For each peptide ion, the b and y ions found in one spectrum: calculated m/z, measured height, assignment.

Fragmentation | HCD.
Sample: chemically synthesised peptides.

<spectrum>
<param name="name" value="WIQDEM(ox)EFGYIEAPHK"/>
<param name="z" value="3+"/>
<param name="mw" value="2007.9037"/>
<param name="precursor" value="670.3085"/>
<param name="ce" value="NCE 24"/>
<productMz>147.113 300.171 347.698 381.224 429.229 452.262 457.740 581.304 694.388 791.348 855.377 857.452 911.919 914.473 948.377 1061.542 1152.467</productMz>
<I>292 407 176 445 241 316 275 643 528 464 999 250 310 735 224 127 171</I>
<ion>"y1" "b2" "y6++" "y3" "y7++" "y4" "y8++" "y5" "y6" "y13++" "y14++" "y7" "y15++" "y8" "b7" "y9" "b9"</ion>
</spectrum>

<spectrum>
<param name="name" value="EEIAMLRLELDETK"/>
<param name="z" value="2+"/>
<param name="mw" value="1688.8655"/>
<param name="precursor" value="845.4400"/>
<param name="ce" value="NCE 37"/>
<productMz>147.113 248.160 259.092 372.177 377.203 443.214 492.230 574.254 605.314 624.337 659.855 687.338 716.397 734.357 780.919 843.439 847.441 956.523 1003.542 1085.566 1116.626 1198.650 1247.666 1313.677 1318.703 1431.788 1442.720 1543.767 1560.830</productMz>
<I>551 779 978 228 140 148 149 60 87 14 36 17 75 30 29 151 51 67 82 336 135 90 190 999 353 119 287 56 41</I>
<ion>"y1" "y2" "b2" "b3" "y3" "b4" "y4" "b5" "y5" "y10++" "y11++" "b6" "y12++" "y6" "y13++" "b7" "y7" "b8" "y8" "b9" "y9" "b10" "y10" "b11" "y11" "y12" "b12" "b13" "y13"</ion>
</spectrum>

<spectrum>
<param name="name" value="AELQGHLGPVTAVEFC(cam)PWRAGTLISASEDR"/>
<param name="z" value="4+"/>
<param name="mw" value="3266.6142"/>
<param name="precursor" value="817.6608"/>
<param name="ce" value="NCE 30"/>
<productMz>175.119 201.087 290.146 314.171 419.188 442.230 452.238 501.772 506.221 552.296 577.258 587.814 636.310 637.349 638.336 664.290 701.870 717.026 731.376 749.394 775.404 777.374 779.902 806.416 859.918 890.458 903.468 933.452 985.491 997.973 1002.537 1023.185 1047.507 1048.527 1083.026 1103.584 1119.564 1133.550 1174.621 1189.589 1246.131 1260.121 1273.690 1402.733</productMz>
<I>245 301 130 90 52 58 86 130 320 289 356 386 81 185 73 999 197 29 70 171 108 396 960 200 592 84 51 813 47 819 221 56 382 387 144 92 81 137 230 128 131 51 99 78</I>
<ion>"y1" "b2" "y2" "b3" "y3" "b4" "b9++" "b10++" "y4" "b11++" "y5" "b12++" "b6" "b13++" "y12++" "y6" "b14++" "b19+++" "y13++" "b7" "b15++" "y7" "y14++" "b8" "y15++" "y8" "b9" "y16++" "y27+++" "y17++" "b10" "y28+++" "y18++" "y10" "y19++" "b11" "y11" "y20++" "b12" "b22++" "b23++" "y23++" "b13" "b14"</ion>
</spectrum>

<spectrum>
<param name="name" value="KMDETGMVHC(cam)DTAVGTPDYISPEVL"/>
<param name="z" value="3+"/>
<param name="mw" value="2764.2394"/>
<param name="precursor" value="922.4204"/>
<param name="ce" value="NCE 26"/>
<productMz>132.102 231.170 457.266 544.298 788.334 867.368 973.408 1054.940 1111.482 1154.998 1268.045</productMz>
<I>250 205 999 363 464 534 459 736 931 572 162</I>
<ion>"y1" "y2" "y4" "y5" "b14++" "b16++" "b18++" "b19++" "b20++" "b21++" "b23++"</ion>
</spectrum>

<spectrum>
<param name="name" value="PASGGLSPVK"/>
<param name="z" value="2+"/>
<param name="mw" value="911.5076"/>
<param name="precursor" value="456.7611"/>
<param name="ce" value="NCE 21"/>
<productMz>147.113 169.097 256.129 343.234 570.288 657.393 744.425 766.409 815.462</productMz>
<I>201 621 128 78 171 170 999 113 314</I>
<ion>"y1" "b2" "b3" "y3" "b7" "y7" "y8" "b9" "y9"</ion>
</spectrum>

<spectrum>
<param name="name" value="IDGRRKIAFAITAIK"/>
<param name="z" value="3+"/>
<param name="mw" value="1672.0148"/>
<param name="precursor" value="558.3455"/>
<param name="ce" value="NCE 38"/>
<productMz>147.113 229.118 260.197 331.234 529.317 564.835 598.342 621.378 671.901 707.420 763.962</productMz>
<I>999 53 344 76 41 356 67 313 357 619 73</I>
<ion>"y1" "b2" "y2" "y3" "b9++" "b10++" "b5" "b11++" "b12++" "b13++" "b14++"</ion>
</spectrum>

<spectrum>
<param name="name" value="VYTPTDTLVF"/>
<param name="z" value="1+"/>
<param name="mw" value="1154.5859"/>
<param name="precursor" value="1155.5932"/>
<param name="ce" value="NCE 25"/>
<productMz>263.139 265.155 364.187 461.239 562.287 677.314 778.362 792.414 891.446 893.461 990.514</productMz>
<I>49 18 96 21 45 132 309 999 948 299 722</I>
<ion>"b2" "y2" "b3" "b4" "b5" "b6" "b7" "y7" "b8" "y8" "b9"</ion>
</spectrum>

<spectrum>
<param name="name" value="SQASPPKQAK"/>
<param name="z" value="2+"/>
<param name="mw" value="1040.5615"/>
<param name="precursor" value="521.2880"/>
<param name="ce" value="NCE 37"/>
<productMz>147.113 216.098 218.150 287.135 334.708 346.208 374.167 378.224 474.303 571.356 668.409 755.441 826.478</productMz>
<I>130 719 36 213 122 42 24 26 43 241 999 239 319</I>
<ion>"y1" "b2" "y2" "b3" "y6++" "y3" "b4" "y7++" "y4" "y5" "y6" "y7" "y8"</ion>
</spectrum>

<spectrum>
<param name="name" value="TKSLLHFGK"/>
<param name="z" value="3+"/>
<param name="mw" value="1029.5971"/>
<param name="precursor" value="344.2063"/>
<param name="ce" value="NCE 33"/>
<productMz>147.113 204.134 230.150 244.634 301.176 317.182 351.203 357.719 401.235 430.266 488.262 543.350 601.346 680.409 714.430 801.462</productMz>
<I>316 549 135 187 143 67 999 77 98 71 650 26 539 31 68 119</I>
<ion>"y1" "y2" "b2" "y4++" "y5++" "b3" "y3" "y6++" "y7++" "b4" "y4" "b5" "y5" "b6" "y6" "y7"</ion>
</spectrum>

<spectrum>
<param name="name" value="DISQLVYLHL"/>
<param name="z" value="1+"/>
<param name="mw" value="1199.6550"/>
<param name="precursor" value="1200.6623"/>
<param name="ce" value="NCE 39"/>
<productMz>229.118 269.161 316.150 382.245 444.209 545.308 557.293 656.361</productMz>
<I>846 999 163 107 424 43 445 44</I>
<ion>"b2" "y2" "b3" "y3" "b4" "y4" "b5" "b6"</ion>
</spectrum>